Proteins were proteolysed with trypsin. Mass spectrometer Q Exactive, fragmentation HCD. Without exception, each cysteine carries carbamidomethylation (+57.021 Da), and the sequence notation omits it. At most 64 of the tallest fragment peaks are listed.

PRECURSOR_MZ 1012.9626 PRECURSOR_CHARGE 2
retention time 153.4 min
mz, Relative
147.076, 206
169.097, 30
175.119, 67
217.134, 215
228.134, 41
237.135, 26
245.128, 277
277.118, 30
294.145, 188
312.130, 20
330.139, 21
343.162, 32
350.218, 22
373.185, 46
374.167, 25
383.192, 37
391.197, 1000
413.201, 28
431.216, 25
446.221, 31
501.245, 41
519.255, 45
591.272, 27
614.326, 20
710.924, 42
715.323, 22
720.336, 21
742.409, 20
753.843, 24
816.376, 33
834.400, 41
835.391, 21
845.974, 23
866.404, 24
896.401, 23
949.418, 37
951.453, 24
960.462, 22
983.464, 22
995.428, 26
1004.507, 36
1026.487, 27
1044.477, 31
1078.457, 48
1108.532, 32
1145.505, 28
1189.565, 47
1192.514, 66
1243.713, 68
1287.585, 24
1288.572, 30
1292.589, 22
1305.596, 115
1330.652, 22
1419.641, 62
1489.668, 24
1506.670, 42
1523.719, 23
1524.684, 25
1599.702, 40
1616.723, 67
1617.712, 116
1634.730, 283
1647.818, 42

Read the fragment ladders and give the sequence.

The precursor at m/z 1012.9626, charge 2+, has a neutral mass of 2023.911 Da.

Stepping through the y ions from the C-terminus, beginning from water plus a proton (19.018):
y1 147.076: +128.058 = Q
y2 294.145: +147.069 = F
y3 391.197: +97.052 = P
y4 519.255: +128.058 = Q
y6 720.336: +201.081 = maybe N + S; order not shown
From the last y ion up to MH+: 1304.58 = an unresolved gap

b series, reading in from the N-terminus, initial value a proton (1.007):
b(n) 228.134: +227.127 = maybe A + R, or L/I + N, or Q + V; order not shown
b(n) 343.162: +115.028 = D
b(n) 591.272: +248.110 = maybe F + T; order not shown
b(n) 834.400: +243.128 = maybe D + K, or R + S; order not shown
b(n) 949.418: +115.018 = D
b(n) 1078.457: +129.039 = E
b(n) 1192.514: +114.057 = N
b(n) 1305.596: +113.082 = L/I
b(n) 1419.641: +114.045 = N
b(n) 1506.670: +87.029 = S
b(n) 1634.730: +128.060 = Q
Step from the last b ion to MH+ less water: 372.18 = perhaps W + W

Reading, N- to C-terminus: [gap 227.127]D[gap 248.110][gap 243.128]DENLNSQPFQ (unresolved stretches are given as masses). Each L may be isoleucine.

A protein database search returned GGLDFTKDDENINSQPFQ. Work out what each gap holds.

227.127 Da is GGL, whose residues add up to 227.127.
248.110 Da is FT, whose residues add up to 248.116.
243.128 Da is KD, whose residues add up to 243.122.
Total: 2023.912 Da calculated, 2023.911 Da from the precursor.

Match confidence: near certain
Labelled peaks: 147.076 y(1)+; 294.145 y(2)+; 391.197 y(3)+; 519.255 y(4)+; 720.336 y(6)+; 228.134 b(3)+; 343.162 b(4)+; 591.272 b(6)+; 834.400 b(8)+; 949.418 b(9)+; 1078.457 b(10)+; 1192.514 b(11)+; 1305.596 b(12)+; 1419.641 b(13)+; 1506.670 b(14)+; 753.843 b(14)++; 1634.730 b(15)+; 866.404 b(16)++; 277.118 y(2)-NH3+; 373.185 y(3)-H2O+; 374.167 y(3)-NH3+; 501.245 y(4)-H2O+; 1287.585 b(12)-H2O+; 1288.572 b(12)-NH3+; 1616.723 b(15)-H2O+; 1617.712 b(15)-NH3+; 217.134 int. PF-CO; 245.128 int. PF; 312.130 int. NSQ-H2O; 330.139 int. NSQ